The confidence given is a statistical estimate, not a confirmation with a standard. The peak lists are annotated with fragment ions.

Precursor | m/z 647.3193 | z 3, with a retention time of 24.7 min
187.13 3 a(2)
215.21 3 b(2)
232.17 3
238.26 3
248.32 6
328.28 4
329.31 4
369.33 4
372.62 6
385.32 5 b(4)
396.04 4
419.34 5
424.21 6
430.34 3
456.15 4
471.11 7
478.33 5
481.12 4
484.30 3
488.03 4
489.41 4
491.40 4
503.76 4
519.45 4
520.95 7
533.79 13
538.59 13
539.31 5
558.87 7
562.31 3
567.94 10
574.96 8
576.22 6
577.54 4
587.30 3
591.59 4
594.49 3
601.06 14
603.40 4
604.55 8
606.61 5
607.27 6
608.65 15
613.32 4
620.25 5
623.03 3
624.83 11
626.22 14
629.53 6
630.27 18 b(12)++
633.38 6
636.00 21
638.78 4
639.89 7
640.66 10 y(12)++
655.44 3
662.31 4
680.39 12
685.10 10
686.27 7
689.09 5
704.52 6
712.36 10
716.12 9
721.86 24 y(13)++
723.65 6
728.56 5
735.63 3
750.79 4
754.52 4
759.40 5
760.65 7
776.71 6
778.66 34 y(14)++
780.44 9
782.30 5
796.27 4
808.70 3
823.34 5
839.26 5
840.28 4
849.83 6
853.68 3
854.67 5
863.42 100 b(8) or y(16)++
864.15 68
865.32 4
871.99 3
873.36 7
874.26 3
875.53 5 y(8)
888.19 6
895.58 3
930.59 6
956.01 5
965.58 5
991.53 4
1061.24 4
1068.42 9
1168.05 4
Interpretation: TIGIIYTTSDHGGEYNAK, 95%
PTMs: none
Formula: C85H130N22O30
Theoretical neutral mass: 1938.9323 Da
Explained intensity: 25%
Bonds covered: 6 of 17
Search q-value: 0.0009
Protein: ABC transporter, substrate binding protein (lp_2541, F9UR61)
Residues: 168-185
Organism: Lactiplantibacillus plantarum

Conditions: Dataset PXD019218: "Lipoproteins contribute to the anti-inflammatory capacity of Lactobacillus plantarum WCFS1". The sample is from Lactiplantibacillus plantarum WCFS1. Experimental condition: strain: WCFS1; material: culture supernatant proteins; medium: chemically defined medium; extract: TCA precipitation, SDS-PAGE gel slices; genotype: lgt deletion mutant; fraction: gel slice 5. Digestion enzyme: trypsin. Peptides were fragmented with CID and the spectra were recorded on LTQ Orbitrap. Fragment masses are of low resolution, good to about 0.5 m/z.